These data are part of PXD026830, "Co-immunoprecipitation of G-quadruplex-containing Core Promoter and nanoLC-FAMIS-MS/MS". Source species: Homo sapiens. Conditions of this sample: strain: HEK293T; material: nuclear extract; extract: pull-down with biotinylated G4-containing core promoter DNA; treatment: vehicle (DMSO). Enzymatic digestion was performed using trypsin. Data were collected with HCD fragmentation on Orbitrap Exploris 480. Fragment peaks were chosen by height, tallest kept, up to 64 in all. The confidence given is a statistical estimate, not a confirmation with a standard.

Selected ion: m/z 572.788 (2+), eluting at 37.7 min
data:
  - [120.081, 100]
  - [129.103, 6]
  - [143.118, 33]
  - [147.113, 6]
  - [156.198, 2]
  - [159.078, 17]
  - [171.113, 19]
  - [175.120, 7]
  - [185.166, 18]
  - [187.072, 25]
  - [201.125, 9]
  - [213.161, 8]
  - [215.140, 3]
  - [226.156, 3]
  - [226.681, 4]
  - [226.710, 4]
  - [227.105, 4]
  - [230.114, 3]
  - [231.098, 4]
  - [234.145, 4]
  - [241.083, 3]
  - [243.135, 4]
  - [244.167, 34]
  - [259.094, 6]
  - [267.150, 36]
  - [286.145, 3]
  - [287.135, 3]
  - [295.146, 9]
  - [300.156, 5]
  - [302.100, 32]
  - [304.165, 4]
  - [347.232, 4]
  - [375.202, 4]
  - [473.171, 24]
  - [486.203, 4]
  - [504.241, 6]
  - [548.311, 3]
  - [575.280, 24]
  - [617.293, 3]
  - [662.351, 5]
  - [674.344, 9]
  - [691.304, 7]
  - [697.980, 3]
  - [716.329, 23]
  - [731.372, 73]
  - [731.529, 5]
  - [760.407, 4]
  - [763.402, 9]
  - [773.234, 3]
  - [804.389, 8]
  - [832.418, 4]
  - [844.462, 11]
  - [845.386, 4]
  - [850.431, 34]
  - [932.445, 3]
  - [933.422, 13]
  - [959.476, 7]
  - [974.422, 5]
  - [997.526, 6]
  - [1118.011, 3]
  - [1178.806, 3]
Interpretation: FFSTNSNLSK
Conf.: firm
Mods: none
Formula: C51H77N13O17
Monoisotopic mass: 1143.5560 Da
From protein: PR domain zinc finger protein 15 (PRDM15, P57071)
Location: 468-477
Organism: Homo sapiens
Residues whose order the peaks leave open: S6-N7
Labelled peaks: 120.081 (imm(F)), 267.150 (a2), 850.431 (y8), 295.146 (b2), 763.402 (y7), 147.113 (y1), 129.103 (y1-H2O), 662.351 (y6), 347.232 (y3), 832.418 (y8-H2O), 234.145 (y2), 548.311 (y5)